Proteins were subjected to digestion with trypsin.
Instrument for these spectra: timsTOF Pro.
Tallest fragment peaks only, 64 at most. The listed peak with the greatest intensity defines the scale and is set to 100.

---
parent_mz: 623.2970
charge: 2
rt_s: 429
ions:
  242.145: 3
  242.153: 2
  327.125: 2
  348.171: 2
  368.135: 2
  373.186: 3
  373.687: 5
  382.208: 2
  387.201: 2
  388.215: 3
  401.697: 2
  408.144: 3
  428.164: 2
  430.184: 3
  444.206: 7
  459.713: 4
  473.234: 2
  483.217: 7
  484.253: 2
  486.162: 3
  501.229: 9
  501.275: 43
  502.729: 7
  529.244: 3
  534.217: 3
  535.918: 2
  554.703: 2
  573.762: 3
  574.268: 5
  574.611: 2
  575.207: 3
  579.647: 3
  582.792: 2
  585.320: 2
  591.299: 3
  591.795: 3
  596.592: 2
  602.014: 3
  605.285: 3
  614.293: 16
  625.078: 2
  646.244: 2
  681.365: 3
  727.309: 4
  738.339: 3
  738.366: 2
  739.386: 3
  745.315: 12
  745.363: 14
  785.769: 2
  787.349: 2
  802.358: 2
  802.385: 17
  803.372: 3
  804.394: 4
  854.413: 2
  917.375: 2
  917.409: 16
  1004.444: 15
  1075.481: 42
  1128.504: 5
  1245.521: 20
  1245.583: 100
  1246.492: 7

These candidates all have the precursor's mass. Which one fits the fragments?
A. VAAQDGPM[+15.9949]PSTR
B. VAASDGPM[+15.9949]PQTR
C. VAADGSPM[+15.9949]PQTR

Select B (VAASDGPM[+15.9949]PQTR). In terms of matched b and y ions, the counts are 5 for A, 14 for B and 10 for C.

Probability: 90%
Runners-up: VAASDGP[+15.9949]MPQTR (10%)
Fragment matches (best match): precursor (1245.583), y(4) (501.275), y(10) (1075.481), y(7) (802.385), y(8) (917.409), precursor-18^2+ (614.293), y(9) (1004.444), y(6) (745.363), b(8) (745.315), b(6) (501.229), b(6)-18 (483.217), b(5) (444.206), y(9)^2+ (502.729), y(11)-18 (1128.504), b(8)-18 (727.309), y(6)^2+ (373.186), precursor-64^2+ M+1 (591.795), y(10)-18^2+ (529.244), y(11)^2+ (573.762), precursor-64^2+ (591.299), y(6)-64 (681.365), y(7)^2+ (401.697), y(4)-17 (484.253), b(3) (242.153), a(6) (473.234), y(3)-17 (387.201)